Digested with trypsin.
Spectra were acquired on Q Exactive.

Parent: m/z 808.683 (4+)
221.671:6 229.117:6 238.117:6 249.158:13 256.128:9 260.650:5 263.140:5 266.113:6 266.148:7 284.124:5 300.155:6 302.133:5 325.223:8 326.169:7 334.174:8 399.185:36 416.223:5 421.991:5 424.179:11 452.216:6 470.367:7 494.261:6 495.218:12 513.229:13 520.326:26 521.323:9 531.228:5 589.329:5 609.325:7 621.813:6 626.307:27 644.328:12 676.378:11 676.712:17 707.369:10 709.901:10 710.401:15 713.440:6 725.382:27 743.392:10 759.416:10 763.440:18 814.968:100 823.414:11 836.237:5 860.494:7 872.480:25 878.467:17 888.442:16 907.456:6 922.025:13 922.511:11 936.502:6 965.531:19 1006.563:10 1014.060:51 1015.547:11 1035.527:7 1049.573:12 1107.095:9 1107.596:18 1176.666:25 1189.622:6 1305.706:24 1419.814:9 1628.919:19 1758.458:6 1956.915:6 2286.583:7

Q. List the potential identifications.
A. ETAGTALVYIGEPSVDPLIEGLKDKDFVVR
Estimated probability: 99%
Alternative assignments: none close

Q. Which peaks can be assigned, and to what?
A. y4 (520.326); y6 (763.440); y7 (878.467); y8 (1006.563); y10 (1176.666); y11 (1305.706); y12^2 (709.901); y14 (1628.919); y14^2 (814.968); y15^2 (872.480); y16^2 (922.025); y17^2 (965.531); y18^2 (1014.060); y18^3 (676.378); y20^2 (1107.095); b3 (302.133); b7 (644.328); b8 (743.392); b3-H2O (284.124); b6-H2O (513.229); b7-H2O (626.307); b8-H2O (725.382); b9-H2O (888.442); int IGE (300.155); int DPL (326.169); int YIG (334.174); int PSVD (399.185); int PSVDPL (609.325); y18^3 isotope (676.712); y12^2 isotope (710.401); y20^2 isotope (1107.596)

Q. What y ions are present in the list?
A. y4, y6, y7, y8, y10, y11, y12, y14, y15, y16, y17, y18 and y20.